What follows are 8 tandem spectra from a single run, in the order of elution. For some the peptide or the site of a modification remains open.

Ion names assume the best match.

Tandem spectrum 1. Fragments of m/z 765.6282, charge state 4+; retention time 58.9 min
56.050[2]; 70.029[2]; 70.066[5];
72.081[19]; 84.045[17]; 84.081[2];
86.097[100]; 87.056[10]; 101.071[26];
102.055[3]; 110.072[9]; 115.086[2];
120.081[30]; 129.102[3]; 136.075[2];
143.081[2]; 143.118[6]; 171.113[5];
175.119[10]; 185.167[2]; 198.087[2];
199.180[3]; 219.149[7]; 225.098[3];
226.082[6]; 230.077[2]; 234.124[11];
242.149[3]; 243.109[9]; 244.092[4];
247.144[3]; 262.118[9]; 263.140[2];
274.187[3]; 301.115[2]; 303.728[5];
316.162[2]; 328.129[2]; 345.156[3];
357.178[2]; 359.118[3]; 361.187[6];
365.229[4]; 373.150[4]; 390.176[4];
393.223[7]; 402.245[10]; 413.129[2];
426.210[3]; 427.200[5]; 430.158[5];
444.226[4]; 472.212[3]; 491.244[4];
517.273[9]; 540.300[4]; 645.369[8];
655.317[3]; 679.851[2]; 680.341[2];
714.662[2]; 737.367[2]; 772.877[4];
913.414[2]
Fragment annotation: 175.119 -> y(1); 274.187 -> y(2); 402.245 -> y(3); 517.273 -> y(4); 645.369 -> y(5); 679.851 -> y(11)^2; 737.367 -> y(12)^2; 772.877 -> y(13)^2; 143.081 -> b(2); 393.223 -> b(4); 540.300 -> b(5); 655.317 -> b(6); 913.414 -> b(9); 115.086 -> a(2); 365.229 -> a(4); 143.118 -> internal-GL-28; 171.113 -> internal-GL; 219.149 -> internal-FV-28; 226.082 -> internal-NE-18; 230.077 -> internal-DN; 234.124 -> internal-NF-28; 242.149 -> internal-LQ; 243.109 -> internal-QN; 244.092 -> internal-NE; 247.144 -> internal-FV; 262.118 -> internal-NF; 301.115 -> internal-ADN; 357.178 -> internal-NEL; 359.118 -> internal-DNE; 361.187 -> internal-NFV; 390.176 -> internal-QNF; 430.158 -> internal-ADNE; 72.081 -> immonium V; 84.045 -> immonium E-18; 84.081 -> immonium K-17; 86.097 -> immonium L/I; 87.056 -> immonium N; 101.071 -> immonium Q; 102.055 -> immonium E; 110.072 -> immonium H; 120.081 -> immonium F
Plausible peptides: {"AAIHFDSNGLQNFVADNELDEIKDQVR via the M+1 peak": 0.98}
Elemental formula: C132H204N38O46
Protein's organism: Fructobacillus tropaeoli

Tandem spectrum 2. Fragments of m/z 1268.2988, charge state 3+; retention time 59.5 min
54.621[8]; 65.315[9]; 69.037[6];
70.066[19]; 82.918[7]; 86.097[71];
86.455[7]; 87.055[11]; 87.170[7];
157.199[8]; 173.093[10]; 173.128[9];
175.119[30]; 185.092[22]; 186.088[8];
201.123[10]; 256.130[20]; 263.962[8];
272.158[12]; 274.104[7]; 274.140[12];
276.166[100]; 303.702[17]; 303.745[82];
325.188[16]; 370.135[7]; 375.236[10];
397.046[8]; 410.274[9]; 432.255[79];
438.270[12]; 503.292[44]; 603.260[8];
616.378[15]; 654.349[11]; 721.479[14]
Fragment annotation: 175.119 -> y(1); 276.166 -> y(2); 375.236 -> y(3); 432.255 -> y(4); 503.292 -> y(5); 616.378 -> y(6); 325.188 -> b(3); 438.270 -> b(4); 654.349 -> b(6); 410.274 -> a(4); 173.093 -> internal-AT; 173.128 -> internal-SI-28; 186.088 -> internal-GQ; 201.123 -> internal-SI; 70.066 -> immonium P; 86.097 -> immonium L/I; 87.055 -> immonium N
Plausible peptides: {"LPNLTDTQAGQANDSITNAVNSGTTNINAATDLAGVTR via the M+3 peak": 0.55}

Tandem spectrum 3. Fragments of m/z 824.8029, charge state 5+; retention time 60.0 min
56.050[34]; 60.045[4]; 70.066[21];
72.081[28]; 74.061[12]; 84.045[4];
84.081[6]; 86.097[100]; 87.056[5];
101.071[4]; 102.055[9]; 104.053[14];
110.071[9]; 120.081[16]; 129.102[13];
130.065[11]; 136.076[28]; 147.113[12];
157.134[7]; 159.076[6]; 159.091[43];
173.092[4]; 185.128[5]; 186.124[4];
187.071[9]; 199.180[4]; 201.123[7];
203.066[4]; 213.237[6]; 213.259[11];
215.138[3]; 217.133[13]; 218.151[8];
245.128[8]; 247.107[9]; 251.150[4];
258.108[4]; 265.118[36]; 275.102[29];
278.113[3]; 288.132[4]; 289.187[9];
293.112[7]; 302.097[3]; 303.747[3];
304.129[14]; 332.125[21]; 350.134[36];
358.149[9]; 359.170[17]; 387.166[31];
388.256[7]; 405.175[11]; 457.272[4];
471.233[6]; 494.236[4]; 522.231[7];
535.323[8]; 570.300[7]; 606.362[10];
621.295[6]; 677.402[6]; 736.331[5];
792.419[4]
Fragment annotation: 147.113 -> y(1); 74.061 -> y(1)^2; 218.151 -> y(2); 289.187 -> y(3); 388.256 -> y(4); 535.323 -> y(5); 606.362 -> y(6); 677.402 -> y(7); 792.419 -> y(8); 358.149 -> b(3); 471.233 -> b(4); 570.300 -> b(5); 129.102 -> y(1)-18; 201.123 -> y(2)-17; 159.076 -> internal-GT; 186.124 -> internal-GK; 187.071 -> internal-EG; 203.066 -> internal-SD; 251.150 -> internal-HL; 258.108 -> internal-ADA; 288.132 -> internal-TW; 302.097 -> internal-DEG; 405.175 -> internal-DAAF; 60.045 -> immonium S; 70.066 -> immonium P; 72.081 -> immonium V; 84.045 -> immonium E-18; 84.081 -> immonium K-17; 86.097 -> immonium L/I; 87.056 -> immonium N; 102.055 -> immonium E; 104.053 -> immonium M; 110.071 -> immonium H; 120.081 -> immonium F; 136.076 -> immonium Y; 159.091 -> immonium W
Plausible peptides: {"YGHLVIETWLSDEGTGKPGSINHISM[Oxidation]NTSDADAAFVAAK via the M+1 peak": 0.85}
Elemental formula: C180H276N48O61S
Protein's organism: Fructobacillus tropaeoli

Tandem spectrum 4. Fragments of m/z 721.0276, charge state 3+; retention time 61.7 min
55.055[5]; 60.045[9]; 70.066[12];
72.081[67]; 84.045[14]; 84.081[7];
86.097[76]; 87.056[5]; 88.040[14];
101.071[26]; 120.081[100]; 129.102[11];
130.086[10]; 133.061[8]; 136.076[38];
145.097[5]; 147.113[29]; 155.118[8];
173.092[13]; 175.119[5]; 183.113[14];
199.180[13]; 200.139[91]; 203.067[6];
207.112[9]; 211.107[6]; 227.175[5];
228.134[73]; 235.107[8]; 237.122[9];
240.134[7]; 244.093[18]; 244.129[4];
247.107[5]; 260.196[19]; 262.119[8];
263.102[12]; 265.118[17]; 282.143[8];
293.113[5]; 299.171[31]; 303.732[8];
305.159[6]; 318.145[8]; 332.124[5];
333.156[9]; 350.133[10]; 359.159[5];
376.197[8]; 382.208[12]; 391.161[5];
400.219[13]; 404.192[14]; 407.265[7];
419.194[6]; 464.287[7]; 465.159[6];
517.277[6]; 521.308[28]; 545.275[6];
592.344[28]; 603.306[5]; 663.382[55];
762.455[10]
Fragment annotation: 147.113 -> y(1); 260.196 -> y(2); 407.265 -> y(3); 464.287 -> y(4); 521.308 -> y(5); 592.344 -> y(6); 663.382 -> y(7); 762.455 -> y(8); 228.134 -> b(2); 299.171 -> b(3); 400.219 -> b(4); 129.102 -> y(1)-18; 130.086 -> y(1)-17; 211.107 -> b(2)-17; 282.143 -> b(3)-17; 382.208 -> b(4)-18; 545.275 -> b(5)-18; 87.056 -> a(1); 200.139 -> a(2); 145.097 -> internal-AT-28; 173.092 -> internal-AT; 203.067 -> internal-DS; 207.112 -> internal-SF-28; 235.107 -> internal-SF; 237.122 -> internal-TY-28; 244.093 -> internal-DQ; 244.129 -> internal-TAA; 247.107 -> internal-TY-18; 262.119 -> internal-GGF; 263.102 -> internal-FD; 265.118 -> internal-TY; 332.124 -> internal-DSF-18; 333.156 -> internal-AGGF; 350.133 -> internal-DSF; 391.161 -> internal-FDQ; 465.159 -> internal-DSFD; 60.045 -> immonium S; 72.081 -> immonium V; 84.045 -> immonium Q-17; 84.081 -> immonium K-17; 86.097 -> immonium L/I; 88.040 -> immonium D; 101.071 -> immonium Q; 120.081 -> immonium F; 136.076 -> immonium Y
Plausible peptides: {"NLATYTAADSFDQVAAGGFIK via the M+1 peak": 0.99}
Elemental formula: C97H146N24O32
Protein's organism: Fructobacillus tropaeoli

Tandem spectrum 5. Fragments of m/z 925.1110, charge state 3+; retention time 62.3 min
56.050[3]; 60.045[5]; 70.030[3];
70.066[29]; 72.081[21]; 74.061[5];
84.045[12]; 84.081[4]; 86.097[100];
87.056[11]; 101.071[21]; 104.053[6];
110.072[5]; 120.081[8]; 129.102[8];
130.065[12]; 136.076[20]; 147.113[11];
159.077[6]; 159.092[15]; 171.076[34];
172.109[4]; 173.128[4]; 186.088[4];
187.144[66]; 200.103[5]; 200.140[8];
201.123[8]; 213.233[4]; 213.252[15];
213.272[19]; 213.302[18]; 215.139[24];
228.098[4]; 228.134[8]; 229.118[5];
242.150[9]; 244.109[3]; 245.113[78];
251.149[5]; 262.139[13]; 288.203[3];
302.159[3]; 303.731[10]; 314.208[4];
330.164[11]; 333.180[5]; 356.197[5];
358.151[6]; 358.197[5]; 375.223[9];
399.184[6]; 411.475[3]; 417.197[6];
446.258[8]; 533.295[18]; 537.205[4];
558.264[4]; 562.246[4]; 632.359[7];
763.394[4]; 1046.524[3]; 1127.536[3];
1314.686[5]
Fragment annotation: 147.113 -> y(1); 74.061 -> y(1)^2; 262.139 -> y(2); 375.223 -> y(3); 446.258 -> y(4); 533.295 -> y(5); 632.359 -> y(6); 763.394 -> y(7); 215.139 -> b(2); 330.164 -> b(3); 417.197 -> b(4); 129.102 -> y(1)-18; 245.113 -> y(2)-17; 358.197 -> y(3)-17; 399.184 -> b(4)-18; 562.246 -> b(5)-18; 187.144 -> a(2); 159.077 -> internal-AS; 172.109 -> internal-QA-28; 173.128 -> internal-LS-28; 200.103 -> internal-QA; 200.140 -> internal-NL-28; 201.123 -> internal-LS; 228.134 -> internal-NL; 229.118 -> internal-ID; 242.150 -> internal-LQ; 244.109 -> internal-GW; 358.151 -> internal-GWN; 60.045 -> immonium S; 72.081 -> immonium V; 84.045 -> immonium Q-17; 84.081 -> immonium K-17; 86.097 -> immonium L/I; 87.056 -> immonium N; 101.071 -> immonium Q; 104.053 -> immonium M; 136.076 -> immonium Y; 159.092 -> immonium W
Plausible peptides: {"TIDSYGNLSGWNLQASSSGAMVSALDK via the M+1 peak": 0.85}
Elemental formula: C118H186N32O43S

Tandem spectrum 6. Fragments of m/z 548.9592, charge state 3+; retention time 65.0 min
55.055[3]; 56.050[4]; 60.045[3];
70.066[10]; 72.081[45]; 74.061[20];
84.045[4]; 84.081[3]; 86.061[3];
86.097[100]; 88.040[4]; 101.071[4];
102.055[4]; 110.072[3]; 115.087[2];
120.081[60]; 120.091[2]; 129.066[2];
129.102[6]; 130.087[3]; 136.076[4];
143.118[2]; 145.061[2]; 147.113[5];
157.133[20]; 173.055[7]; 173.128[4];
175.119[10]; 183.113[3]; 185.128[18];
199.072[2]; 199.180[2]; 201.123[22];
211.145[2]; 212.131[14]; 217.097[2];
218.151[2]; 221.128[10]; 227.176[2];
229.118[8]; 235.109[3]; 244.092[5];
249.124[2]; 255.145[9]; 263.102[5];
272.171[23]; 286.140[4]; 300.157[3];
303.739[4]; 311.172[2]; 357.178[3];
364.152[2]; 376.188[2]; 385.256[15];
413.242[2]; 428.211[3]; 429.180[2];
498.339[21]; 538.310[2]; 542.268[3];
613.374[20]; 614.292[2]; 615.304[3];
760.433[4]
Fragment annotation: 175.119 -> y(1); 272.171 -> y(2); 385.256 -> y(3); 498.339 -> y(4); 760.433 -> y(6); 185.128 -> b(2); 413.242 -> b(4); 255.145 -> y(2)-17; 157.133 -> a(2); 101.071 -> internal-GA-28; 129.066 -> internal-GA; 145.061 -> internal-DG-28; 173.055 -> internal-DG; 199.180 -> internal-LL-28; 201.123 -> internal-LD-28; 211.145 -> internal-LP; 221.128 -> internal-TF-28; 227.176 -> internal-LL; 229.118 -> internal-LD; 235.109 -> internal-FD-28; 244.092 -> internal-DGA; 249.124 -> internal-TF; 263.102 -> internal-FD; 286.140 -> internal-LDG; 300.157 -> internal-ALD; 357.178 -> internal-ALDG; 364.152 -> internal-TFD; 376.188 -> internal-FDL; 70.066 -> immonium P; 74.061 -> immonium T; 86.097 -> immonium L/I; 88.040 -> immonium D; 120.081 -> immonium F
Plausible peptides: {"LALDGAN[Deamidated]GATFDLLPR": 0.90}
Elemental formula: C73H117N19O24
Precursor mass error: +2.4 ppm
Protein's organism: Fructobacillus tropaeoli

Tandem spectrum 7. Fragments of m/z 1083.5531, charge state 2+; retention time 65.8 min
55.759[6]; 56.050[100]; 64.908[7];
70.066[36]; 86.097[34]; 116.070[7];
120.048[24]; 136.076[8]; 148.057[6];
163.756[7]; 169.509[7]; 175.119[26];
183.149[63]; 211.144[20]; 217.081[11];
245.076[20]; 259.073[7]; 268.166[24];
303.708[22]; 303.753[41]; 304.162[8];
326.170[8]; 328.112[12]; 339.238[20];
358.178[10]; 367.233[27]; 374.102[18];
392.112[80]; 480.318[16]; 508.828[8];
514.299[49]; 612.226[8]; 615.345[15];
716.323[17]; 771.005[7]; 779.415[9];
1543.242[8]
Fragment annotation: 175.119 -> y(1); 304.162 -> y(2); 514.299 -> y(4); 615.345 -> y(5); 245.076 -> b(2); 392.112 -> b(3); 328.112 -> b(3)-64; 374.102 -> b(3)-18; 217.081 -> a(2); 268.166 -> internal-PIG; 358.178 -> internal-M[Oxidation]PI; 367.233 -> internal-PIGV; 480.318 -> internal-PIGVL; 70.066 -> immonium P; 86.097 -> immonium L/I; 136.076 -> immonium Y
Plausible peptides: {"DEM[Oxidation]PIGVLTVDSIYTPIER via the M+2 peak": 0.80}

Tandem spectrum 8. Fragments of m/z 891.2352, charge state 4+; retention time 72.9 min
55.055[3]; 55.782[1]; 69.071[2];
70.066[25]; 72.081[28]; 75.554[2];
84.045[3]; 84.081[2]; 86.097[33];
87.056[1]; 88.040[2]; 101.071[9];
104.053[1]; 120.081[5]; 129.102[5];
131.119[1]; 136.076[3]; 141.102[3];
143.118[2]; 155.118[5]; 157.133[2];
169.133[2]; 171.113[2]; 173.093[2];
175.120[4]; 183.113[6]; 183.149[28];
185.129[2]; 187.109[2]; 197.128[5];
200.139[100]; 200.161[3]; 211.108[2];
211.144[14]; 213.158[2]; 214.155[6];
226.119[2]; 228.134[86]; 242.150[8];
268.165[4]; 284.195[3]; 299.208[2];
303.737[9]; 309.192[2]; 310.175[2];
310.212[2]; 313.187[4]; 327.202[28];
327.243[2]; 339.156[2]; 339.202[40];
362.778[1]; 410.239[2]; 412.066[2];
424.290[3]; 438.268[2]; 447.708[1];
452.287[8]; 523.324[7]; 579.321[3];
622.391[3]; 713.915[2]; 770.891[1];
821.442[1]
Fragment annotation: 175.120 -> y(1); 579.321 -> y(5); 821.442 -> y(7); 228.134 -> b(2); 327.202 -> b(3); 211.108 -> b(2)-17; 309.192 -> b(3)-18; 310.175 -> b(3)-17; 87.056 -> a(1); 200.139 -> a(2); 299.208 -> a(3); 143.118 -> internal-AV-28; 157.133 -> internal-IA-28; 169.133 -> internal-VP-28; 171.113 -> internal-AV; 183.149 -> internal-PI-28; 185.129 -> internal-IA; 187.109 -> internal-SV; 197.128 -> internal-VP; 211.144 -> internal-PI; 213.158 -> internal-IV; 214.155 -> internal-IQ-28; 226.119 -> internal-PQ; 242.150 -> internal-IQ; 284.195 -> internal-IAV; 310.212 -> internal-IVP; 313.187 -> internal-QIA; 339.202 -> internal-PIQ; 438.268 -> internal-VPIQ; 452.287 -> internal-PIQI; 523.324 -> internal-PIQIA; 622.391 -> internal-PIQIAV; 70.066 -> immonium P; 72.081 -> immonium V; 84.045 -> immonium E-18; 84.081 -> immonium K-17; 86.097 -> immonium L/I; 88.040 -> immonium D; 101.071 -> immonium Q; 120.081 -> immonium F
Plausible peptides: {"NIVPIQIAVESVVSRPQFVSFDADKLEGTFVR via the M+1 peak": 0.60}

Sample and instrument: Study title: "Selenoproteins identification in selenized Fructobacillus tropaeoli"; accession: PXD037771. The sample material stems from Fructobacillus tropaeoli. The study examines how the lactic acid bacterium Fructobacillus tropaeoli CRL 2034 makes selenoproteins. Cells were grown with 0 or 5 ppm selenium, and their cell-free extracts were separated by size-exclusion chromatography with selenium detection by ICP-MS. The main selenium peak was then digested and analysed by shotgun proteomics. Recorded for this sample: strain: CRL 2034; material: cell-free extract; medium: MRSf; time: 24 h growth; extract: size-exclusion chromatography selenium peak fraction, trypsin digest. The enzyme used for digestion was trypsin. Acquisition: HCD on Q Exactive HF.